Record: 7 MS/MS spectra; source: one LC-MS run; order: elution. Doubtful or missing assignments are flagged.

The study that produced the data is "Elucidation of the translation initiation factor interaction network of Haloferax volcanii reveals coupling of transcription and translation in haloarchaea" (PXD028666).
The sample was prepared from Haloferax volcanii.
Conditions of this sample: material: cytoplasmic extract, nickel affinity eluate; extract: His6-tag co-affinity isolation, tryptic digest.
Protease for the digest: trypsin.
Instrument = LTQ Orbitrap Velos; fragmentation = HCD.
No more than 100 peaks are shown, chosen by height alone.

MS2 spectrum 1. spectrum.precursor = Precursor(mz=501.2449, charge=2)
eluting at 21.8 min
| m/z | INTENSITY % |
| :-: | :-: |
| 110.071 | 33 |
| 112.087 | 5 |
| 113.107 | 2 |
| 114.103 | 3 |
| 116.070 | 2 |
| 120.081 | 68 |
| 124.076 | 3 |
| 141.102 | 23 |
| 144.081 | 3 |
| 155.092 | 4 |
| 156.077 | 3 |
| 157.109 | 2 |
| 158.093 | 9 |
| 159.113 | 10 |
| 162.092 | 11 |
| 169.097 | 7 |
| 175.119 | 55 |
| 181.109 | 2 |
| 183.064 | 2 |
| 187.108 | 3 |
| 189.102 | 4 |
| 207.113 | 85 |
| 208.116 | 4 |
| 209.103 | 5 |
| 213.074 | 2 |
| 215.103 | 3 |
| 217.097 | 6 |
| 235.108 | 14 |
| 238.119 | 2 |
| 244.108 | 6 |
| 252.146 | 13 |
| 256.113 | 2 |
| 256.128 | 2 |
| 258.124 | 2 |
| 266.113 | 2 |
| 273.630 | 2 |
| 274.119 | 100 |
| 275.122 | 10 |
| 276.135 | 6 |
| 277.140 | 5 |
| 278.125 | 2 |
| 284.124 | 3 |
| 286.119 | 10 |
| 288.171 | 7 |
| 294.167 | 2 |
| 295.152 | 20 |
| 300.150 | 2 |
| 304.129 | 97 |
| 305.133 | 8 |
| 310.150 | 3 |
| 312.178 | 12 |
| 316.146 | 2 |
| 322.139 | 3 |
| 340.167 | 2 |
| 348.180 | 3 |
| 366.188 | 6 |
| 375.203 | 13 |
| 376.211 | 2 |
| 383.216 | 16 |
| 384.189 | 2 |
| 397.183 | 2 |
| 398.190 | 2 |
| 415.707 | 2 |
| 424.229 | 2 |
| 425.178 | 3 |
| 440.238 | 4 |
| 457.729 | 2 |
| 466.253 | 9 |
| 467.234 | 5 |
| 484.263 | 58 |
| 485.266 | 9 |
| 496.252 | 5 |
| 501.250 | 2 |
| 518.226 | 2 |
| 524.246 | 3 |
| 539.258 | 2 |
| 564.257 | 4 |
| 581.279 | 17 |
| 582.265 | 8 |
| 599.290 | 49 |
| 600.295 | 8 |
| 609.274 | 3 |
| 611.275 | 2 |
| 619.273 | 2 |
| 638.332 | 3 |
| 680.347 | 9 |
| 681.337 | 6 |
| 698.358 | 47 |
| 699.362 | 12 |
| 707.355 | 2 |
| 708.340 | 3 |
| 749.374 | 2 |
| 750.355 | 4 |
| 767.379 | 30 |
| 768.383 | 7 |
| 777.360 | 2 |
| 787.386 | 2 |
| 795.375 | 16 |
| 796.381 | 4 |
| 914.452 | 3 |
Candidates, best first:
1. SFS[Dehydrated]VDTAHR	90%
Calculated mass: 1000.4726 Da
Order taken from the database: none
Peak assignments:
imm. H	110.071
imm. R-NH3	112.087
imm. F	120.081
internal S[Dehydrated]V-CO	141.102
y_1-H2O	157.109
y_1-NH3	158.093
internal S[Dehydrated]V	169.097
y_1	175.119
internal AH-CO	181.109
internal VD-CO	187.108
a_2	207.113
a_2 iso1	208.116
internal AH	209.103
internal VD	215.103
b_2-H2O	217.097
b_2	235.108
internal S[Dehydrated]VD-H2O	266.113
a_3	276.135
internal S[Dehydrated]VD	284.124
b_3-H2O	286.119
y_2-H2O	294.167
y_2-NH3	295.152
y_5++	300.150
b_3	304.129
b_3 iso1	305.133
internal TAH	310.150
y_2	312.178
y_3-NH3	366.188
y_3	383.216
internal DTAH	425.178
y_8++	457.729
y_4-H2O	466.253
y_4-NH3	467.234
y_4	484.263
y_4 iso1	485.266
b_5	518.226
y_5-H2O	581.279
y_5-NH3	582.265
y_5	599.290
y_5 iso1	600.295
b_6	619.273
y_6-H2O	680.347
y_6-NH3	681.337
y_6	698.358
y_6 iso1	699.362
y_7-H2O	749.374
y_7-NH3	750.355
y_7	767.379
y_7 iso1	768.383
y_8	914.452

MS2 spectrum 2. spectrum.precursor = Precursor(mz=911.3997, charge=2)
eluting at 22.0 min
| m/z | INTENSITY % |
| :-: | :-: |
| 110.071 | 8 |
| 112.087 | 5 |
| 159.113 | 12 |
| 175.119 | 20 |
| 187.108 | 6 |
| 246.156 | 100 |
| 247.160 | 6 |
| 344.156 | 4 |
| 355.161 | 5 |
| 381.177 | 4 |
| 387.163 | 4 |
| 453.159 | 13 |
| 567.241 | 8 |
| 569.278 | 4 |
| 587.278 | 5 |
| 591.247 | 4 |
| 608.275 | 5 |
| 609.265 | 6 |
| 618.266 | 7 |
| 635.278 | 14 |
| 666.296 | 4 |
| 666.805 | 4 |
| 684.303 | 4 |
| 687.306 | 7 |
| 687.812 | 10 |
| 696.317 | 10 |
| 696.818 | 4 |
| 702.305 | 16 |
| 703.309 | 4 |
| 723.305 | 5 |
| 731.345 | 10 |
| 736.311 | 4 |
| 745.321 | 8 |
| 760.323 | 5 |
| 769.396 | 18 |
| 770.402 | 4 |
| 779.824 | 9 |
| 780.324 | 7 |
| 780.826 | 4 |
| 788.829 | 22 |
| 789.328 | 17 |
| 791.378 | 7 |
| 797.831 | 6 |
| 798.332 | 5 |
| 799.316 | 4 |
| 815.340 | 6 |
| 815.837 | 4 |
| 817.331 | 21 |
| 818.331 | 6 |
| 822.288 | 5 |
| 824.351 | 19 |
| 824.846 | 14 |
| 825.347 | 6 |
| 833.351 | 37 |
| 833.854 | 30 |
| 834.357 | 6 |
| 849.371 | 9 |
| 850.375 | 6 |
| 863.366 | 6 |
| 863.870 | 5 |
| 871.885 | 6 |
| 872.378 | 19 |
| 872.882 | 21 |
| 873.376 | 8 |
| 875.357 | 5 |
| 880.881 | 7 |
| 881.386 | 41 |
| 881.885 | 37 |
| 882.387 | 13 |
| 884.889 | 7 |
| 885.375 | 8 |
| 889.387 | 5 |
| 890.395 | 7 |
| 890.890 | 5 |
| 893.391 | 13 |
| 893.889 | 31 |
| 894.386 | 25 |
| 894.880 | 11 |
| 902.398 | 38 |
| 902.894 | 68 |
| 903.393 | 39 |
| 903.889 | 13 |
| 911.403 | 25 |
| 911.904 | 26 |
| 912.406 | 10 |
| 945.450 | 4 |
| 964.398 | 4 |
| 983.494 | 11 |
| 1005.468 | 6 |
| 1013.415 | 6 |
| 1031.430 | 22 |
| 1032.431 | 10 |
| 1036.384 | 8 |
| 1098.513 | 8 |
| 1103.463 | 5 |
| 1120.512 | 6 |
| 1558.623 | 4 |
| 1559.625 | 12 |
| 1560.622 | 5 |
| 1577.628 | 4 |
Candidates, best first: no confident match

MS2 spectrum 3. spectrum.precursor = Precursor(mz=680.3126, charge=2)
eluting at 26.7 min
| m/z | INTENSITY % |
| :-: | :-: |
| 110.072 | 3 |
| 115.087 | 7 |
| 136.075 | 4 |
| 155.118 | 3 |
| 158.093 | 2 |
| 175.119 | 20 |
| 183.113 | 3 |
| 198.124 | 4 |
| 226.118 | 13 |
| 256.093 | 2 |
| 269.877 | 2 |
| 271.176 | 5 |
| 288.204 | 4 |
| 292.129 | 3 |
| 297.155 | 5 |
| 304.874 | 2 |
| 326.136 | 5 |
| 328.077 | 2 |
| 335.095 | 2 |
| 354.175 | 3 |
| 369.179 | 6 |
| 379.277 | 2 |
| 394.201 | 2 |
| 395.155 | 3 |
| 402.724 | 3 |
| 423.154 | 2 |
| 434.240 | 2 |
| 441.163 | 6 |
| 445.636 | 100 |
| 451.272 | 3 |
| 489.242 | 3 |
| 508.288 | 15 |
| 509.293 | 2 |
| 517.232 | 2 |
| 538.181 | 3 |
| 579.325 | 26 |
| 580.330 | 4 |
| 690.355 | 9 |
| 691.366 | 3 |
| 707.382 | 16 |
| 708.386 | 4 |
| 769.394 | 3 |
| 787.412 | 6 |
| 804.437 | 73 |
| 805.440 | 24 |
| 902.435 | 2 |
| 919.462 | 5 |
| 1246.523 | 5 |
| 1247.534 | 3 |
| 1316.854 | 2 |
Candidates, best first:
1. ID[Dehydrated]DDDPQAGYLR	40%
2. IDD[Dehydrated]DDPQAGYLR	40%
3. IDDD[Dehydrated]DPQAGYLR	5%
Too few site-determining ions to place the modification firmly.
Peak assignments for the leading candidate:
imm. Y	136.075
y_1-NH3	158.093
y_1	175.119
a_2	183.113
internal PQ-CO	198.124
internal PQ	226.118
y_2-NH3	271.176
y_2	288.204
internal AGY	292.129
internal PQA	297.155
b_3	326.136
internal D[Dehydrated]DD	328.077
internal PQAG	354.175
y_7++	402.724
b_4-H2O	423.154
y_3-NH3	434.240
b_4	441.163
y_3	451.272
y_4	508.288
y_4 iso1	509.293
b_5-H2O	538.181
y_5	579.325
y_5 iso1	580.330
y_6-NH3	690.355
y_6	707.382
y_6 iso1	708.386
y_7-NH3	787.412
y_7	804.437
y_7 iso1	805.440
y_8-NH3	902.435
y_8	919.462
y_11	1246.523
y_11 iso1	1247.534

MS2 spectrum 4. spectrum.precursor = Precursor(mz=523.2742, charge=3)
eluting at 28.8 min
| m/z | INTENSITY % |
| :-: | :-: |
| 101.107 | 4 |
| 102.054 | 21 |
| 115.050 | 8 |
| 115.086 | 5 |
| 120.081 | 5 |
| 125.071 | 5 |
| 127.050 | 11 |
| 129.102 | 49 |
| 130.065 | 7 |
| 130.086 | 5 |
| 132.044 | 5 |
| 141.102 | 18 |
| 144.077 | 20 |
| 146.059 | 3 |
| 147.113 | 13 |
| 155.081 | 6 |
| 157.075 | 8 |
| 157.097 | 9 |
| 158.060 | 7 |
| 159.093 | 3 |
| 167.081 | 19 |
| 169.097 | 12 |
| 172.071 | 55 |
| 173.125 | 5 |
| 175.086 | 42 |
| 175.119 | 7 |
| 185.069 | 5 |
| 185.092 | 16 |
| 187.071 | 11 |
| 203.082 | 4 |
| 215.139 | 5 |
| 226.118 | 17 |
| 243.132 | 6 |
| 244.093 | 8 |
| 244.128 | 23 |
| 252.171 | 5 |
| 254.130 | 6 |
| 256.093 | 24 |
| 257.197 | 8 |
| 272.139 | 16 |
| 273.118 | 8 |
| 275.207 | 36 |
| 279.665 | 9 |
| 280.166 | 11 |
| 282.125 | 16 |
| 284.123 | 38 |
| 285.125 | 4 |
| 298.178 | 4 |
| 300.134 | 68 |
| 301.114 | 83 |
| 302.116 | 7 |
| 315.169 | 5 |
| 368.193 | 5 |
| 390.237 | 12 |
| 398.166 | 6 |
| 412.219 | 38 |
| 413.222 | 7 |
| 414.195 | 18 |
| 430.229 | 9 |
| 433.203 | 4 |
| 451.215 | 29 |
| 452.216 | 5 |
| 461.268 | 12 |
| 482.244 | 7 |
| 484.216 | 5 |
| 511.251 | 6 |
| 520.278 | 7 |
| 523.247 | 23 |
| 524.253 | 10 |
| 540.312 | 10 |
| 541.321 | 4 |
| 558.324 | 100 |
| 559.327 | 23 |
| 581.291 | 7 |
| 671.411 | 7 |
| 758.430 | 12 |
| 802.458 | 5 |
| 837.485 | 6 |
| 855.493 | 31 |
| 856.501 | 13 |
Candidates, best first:
1. EGELPWPSIPADKK at M+1	90%
Calculated mass: 1565.8090 Da
Order taken from the database: E1-G2, E3-W6, P7-S8
Peak assignments:
imm. K	101.107
a_1	102.054
y_1-H2O	129.102
y_1-NH3	130.086
y_1	147.113
imm. W	159.093
b_2	187.071
y_2-H2O	257.197
y_2	275.207
y_5++	279.665
internal PSI-H2O	280.166
internal PAD	284.123
internal PAD iso1	285.125
internal PSI	298.178
y_3	390.237
internal PADK	412.219
internal PADK iso1	413.222
y_4	461.268
y_5-H2O	540.312
y_5	558.324
y_5 iso1	559.327
internal PSIPAD	581.291
y_6	671.411
y_8-H2O	837.485
y_8	855.493
y_8 iso1	856.501

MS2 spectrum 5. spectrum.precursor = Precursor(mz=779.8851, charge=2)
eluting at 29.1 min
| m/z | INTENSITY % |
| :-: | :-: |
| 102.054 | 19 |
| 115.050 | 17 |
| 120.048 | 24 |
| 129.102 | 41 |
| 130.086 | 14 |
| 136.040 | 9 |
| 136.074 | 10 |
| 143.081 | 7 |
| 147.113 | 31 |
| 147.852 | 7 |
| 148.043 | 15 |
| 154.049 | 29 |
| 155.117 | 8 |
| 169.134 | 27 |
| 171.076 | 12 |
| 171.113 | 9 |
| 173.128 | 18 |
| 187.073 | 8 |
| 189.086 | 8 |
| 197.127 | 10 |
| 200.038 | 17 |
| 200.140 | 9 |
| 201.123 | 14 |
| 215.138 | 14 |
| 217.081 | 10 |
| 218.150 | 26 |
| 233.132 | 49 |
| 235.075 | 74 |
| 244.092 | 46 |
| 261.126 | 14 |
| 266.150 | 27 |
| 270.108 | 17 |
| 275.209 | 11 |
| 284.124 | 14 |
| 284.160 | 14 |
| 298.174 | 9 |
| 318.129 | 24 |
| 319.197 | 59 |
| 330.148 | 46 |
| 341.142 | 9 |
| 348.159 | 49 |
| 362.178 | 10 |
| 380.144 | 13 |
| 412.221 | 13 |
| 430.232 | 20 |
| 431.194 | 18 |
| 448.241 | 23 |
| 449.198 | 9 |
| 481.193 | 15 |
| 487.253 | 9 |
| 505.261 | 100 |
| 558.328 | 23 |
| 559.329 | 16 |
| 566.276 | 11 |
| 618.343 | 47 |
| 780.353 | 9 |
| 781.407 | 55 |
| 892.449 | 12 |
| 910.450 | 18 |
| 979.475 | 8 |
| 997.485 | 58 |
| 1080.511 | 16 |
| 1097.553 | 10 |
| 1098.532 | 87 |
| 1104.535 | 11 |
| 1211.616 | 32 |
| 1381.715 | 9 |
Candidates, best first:
1. LSM[Oxidation]ITSQ[Deamidated]YLGETAK	98%
Calculated mass: 1557.7596 Da
Order taken from the database: L1-S2, Q7-Y8
Peak assignments:
imm. E	102.054
y_1-H2O	129.102
y_1-NH3	130.086
imm. Y	136.074
y_1	147.113
internal TS-H2O	171.076
internal LG	171.113
a_2	173.128
internal GE	187.073
internal TS	189.086
internal IT-H2O	197.127
y_2-H2O	200.140
b_2	201.123
internal IT	215.138
internal SQ[Deamidated]	217.081
y_2	218.150
internal M[Oxidation]I-CO	233.132
internal SM[Oxidation]	235.075
internal M[Oxidation]I	261.126
b_3-CH4SO	284.160
internal TSQ[Deamidated]	318.129
y_3	319.197
b_3-H2O	330.148
b_3	348.159
internal SQ[Deamidated]Y	380.144
y_4-H2O	430.232
y_4	448.241
internal TSQ[Deamidated]Y	481.193
y_5-H2O	487.253
y_5	505.261
y_6	618.343
y_8-H2O	892.449
y_8	910.450
y_9-H2O	979.475
y_9	997.485
y_10	1098.532
y_11	1211.616

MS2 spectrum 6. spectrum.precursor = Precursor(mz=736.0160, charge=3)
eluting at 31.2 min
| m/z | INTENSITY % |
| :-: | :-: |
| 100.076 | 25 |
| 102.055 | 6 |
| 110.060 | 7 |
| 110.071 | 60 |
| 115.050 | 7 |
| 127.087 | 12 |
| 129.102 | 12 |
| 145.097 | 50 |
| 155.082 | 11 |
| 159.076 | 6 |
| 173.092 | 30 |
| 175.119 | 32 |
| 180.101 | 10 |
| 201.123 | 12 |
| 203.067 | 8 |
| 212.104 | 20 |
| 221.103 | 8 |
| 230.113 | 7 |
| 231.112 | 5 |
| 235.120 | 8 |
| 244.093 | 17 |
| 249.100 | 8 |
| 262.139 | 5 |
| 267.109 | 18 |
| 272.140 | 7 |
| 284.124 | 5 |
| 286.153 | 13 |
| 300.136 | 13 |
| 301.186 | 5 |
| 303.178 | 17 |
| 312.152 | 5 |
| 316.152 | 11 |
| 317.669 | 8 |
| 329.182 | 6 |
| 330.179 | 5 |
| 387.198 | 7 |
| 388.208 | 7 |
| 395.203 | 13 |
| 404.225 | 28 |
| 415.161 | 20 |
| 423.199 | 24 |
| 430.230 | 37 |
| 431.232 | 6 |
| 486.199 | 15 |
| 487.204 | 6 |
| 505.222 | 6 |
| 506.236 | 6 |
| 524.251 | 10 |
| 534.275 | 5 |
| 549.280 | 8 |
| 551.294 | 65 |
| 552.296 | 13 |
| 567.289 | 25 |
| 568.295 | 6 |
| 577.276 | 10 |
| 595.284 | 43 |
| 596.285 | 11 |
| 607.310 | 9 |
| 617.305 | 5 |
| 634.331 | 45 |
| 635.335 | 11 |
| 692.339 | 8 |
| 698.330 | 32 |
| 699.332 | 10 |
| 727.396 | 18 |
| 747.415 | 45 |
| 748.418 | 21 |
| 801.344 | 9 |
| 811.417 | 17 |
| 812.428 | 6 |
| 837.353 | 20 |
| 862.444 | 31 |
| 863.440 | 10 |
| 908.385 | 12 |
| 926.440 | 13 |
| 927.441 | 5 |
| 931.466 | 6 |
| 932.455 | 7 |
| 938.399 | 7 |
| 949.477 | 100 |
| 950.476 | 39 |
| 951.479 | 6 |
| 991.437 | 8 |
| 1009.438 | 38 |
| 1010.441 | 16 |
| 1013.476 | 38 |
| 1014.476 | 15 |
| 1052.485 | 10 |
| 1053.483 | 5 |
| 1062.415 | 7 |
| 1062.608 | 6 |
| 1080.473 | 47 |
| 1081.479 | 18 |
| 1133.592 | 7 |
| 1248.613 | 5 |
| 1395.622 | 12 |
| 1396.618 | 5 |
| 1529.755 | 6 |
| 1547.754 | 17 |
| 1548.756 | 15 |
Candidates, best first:
1. ATGVEHPW[Oxidation]DAISDLM[Oxidation]FTQR	70%
Peak assignments:
imm. E	102.055
imm. H	110.071
a_2	145.097
b_2-H2O	155.082
internal TG	159.076
b_2	173.092
y_1	175.119
internal IS	201.123
internal SD	203.067
b_3-H2O	212.104
b_3	230.113
internal HP	235.120
internal EH-H2O	249.100
internal EH	267.109
internal PW[Oxidation]-CO	272.140
y_2-NH3	286.153
internal PW[Oxidation]	300.136
a_4	301.186
y_2	303.178
internal ISD	316.152
b_4	329.182
y_3-NH3	387.198
y_3	404.225
internal PW[Oxidation]D	415.161
internal GVEH	423.199
internal PW[Oxidation]DA	486.199
internal PW[Oxidation]DA iso1	487.204
b_9++	505.222
y_4	551.294
y_4 iso1	552.296
a_6	567.289
a_6 iso1	568.295
b_6-H2O	577.276
b_6	595.284
b_6 iso1	596.285
y_5-CH4SO	634.331
y_5-CH4SO iso1	635.335
b_7	692.339
y_5	698.330
y_5 iso1	699.332
y_6-CH4SO	747.415
y_6-CH4SO iso1	748.418
y_6	811.417
y_7-CH4SO	862.444
y_7-CH4SO iso1	863.440
y_7	926.440
y_7 iso1	927.441
y_8-CH4SO	949.477
y_8-CH4SO iso1	950.476
y_8-CH4SO iso2	951.479
b_9	1009.438
b_9 iso1	1010.441
y_8	1013.476
y_8 iso1	1014.476
a_10	1052.485
a_10 iso1	1053.483
b_10	1080.473
b_10 iso1	1081.479
y_10-CH4SO	1133.592
b_13	1395.622
b_13 iso1	1396.618
y_13-CH4SO	1547.754
y_13-CH4SO iso1	1548.756

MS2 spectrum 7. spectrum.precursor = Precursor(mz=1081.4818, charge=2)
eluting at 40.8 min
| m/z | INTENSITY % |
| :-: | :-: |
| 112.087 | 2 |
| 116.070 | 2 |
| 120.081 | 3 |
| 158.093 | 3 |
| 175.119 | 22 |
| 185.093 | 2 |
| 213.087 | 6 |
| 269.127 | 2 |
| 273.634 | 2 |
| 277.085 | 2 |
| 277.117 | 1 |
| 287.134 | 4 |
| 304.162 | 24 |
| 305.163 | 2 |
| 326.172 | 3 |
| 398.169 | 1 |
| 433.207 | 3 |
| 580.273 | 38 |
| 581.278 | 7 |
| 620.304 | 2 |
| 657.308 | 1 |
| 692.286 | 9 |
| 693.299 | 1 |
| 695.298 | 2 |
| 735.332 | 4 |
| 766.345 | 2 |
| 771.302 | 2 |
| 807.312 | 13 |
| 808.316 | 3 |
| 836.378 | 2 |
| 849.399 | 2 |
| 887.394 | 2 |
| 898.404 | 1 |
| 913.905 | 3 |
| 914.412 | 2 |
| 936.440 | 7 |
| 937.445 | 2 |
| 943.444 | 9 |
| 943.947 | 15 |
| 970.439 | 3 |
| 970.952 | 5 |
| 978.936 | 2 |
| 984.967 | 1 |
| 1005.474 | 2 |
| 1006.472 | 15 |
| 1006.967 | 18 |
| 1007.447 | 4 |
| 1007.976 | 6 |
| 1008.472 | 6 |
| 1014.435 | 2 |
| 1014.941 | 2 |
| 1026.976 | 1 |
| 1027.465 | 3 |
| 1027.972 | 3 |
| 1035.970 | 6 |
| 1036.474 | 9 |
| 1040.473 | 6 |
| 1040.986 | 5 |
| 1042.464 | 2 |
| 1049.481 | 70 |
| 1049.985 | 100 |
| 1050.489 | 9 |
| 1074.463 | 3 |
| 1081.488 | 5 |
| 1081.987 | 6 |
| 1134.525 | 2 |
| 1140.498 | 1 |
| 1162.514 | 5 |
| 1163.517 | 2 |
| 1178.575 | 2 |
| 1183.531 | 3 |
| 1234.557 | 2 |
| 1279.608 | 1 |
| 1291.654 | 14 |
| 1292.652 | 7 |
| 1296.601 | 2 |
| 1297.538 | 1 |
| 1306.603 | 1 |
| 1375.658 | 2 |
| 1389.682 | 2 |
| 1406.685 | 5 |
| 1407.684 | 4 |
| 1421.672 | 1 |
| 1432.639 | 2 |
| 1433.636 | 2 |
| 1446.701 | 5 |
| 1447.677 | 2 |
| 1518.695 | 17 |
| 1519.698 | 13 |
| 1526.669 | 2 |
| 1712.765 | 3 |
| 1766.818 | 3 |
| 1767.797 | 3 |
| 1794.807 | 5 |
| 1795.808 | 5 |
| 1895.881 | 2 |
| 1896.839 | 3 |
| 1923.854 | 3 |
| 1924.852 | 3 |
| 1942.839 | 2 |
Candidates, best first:
1. M[Oxidation]ELTQDDLLEAVADFEER with a sodium ion in place of a proton (+21.982 Da); the site is not settled	90%
Peak assignments:
imm. R-NH3	112.087
imm. F	120.081
y_1-NH3	158.093
y_1	175.119
b_2-CH4SO	213.087
b_2	277.085
y_2-NH3	287.134
y_2	304.162
y_2 iso1	305.163
b_3-CH4SO	326.172
y_3	433.207
y_4	580.273
y_4 iso1	581.278
b_6-CH4SO	692.286
y_5	695.298
y_6	766.345
b_7-CH4SO	807.312
b_7-CH4SO iso1	808.316
y_14++	836.378
y_8	936.440
y_8 iso1	937.445
y_16++	943.444
y_16++ iso1	943.947
precursor-CH4SO++	1049.481
precursor-CH4SO++ iso1	1049.985
precursor-CH4SO++ iso2	1050.489
precursor++	1081.488
precursor++ iso1	1081.987
y_10	1178.575
y_11	1291.654
y_11 iso1	1292.652
y_12	1406.685
y_12 iso1	1407.684
b_14-CH4SO	1518.695
b_14-CH4SO iso1	1519.698
y_13-NH3	1526.669
b_16-CH4SO	1794.807
b_16-CH4SO iso1	1795.808
b_17-CH4SO	1923.854
b_17-CH4SO iso1	1924.852